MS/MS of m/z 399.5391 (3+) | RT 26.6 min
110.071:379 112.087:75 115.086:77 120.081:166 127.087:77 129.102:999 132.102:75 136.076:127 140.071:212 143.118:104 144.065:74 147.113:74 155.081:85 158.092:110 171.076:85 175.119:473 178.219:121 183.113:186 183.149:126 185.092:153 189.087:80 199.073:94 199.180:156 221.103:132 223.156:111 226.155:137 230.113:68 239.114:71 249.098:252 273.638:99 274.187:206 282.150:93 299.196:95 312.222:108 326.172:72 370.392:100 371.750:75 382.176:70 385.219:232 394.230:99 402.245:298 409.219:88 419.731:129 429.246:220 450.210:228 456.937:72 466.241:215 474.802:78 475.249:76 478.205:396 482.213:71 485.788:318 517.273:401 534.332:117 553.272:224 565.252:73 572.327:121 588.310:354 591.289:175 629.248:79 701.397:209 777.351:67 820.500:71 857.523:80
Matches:
1. ETQHIADQVR: 99%
Mods: none
Elemental formula: C49H81N17O18
Calculated monoisotopic mass: 1195.5945 Da
Intensity explained: 35%
Bonds covered: 7 of 9
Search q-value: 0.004
Species: Homo sapiens
Neutral mass: 1195.595 Da
Order not fixed by the main ion series: E1-Q3
Peak assignments:
ion	m/z
y(1)	175.119
y(4)	517.273
b(4)-18	478.205
H immonium	110.071
y(5)	588.310
y(3)	402.245
y(3)-17	385.219
y(6)	701.397
y(2)	274.187
b(5)-18	591.289
y(7)^2+	419.731
y(1)-17	158.092
y(8)-17^2+	475.249
R-17 immonium	112.087
b(7)-18	777.351

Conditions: The biological source of the sample is Homo sapiens. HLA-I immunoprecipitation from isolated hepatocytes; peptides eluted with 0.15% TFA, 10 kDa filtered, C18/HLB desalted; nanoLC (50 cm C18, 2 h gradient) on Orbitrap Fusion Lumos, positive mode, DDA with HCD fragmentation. Recorded for this sample: extract: HLA-I bound peptides (immunoprecipitation). The peptides were measured without protease digestion. The instrument in this experiment was Orbitrap Fusion Lumos; ions were fragmented by HCD.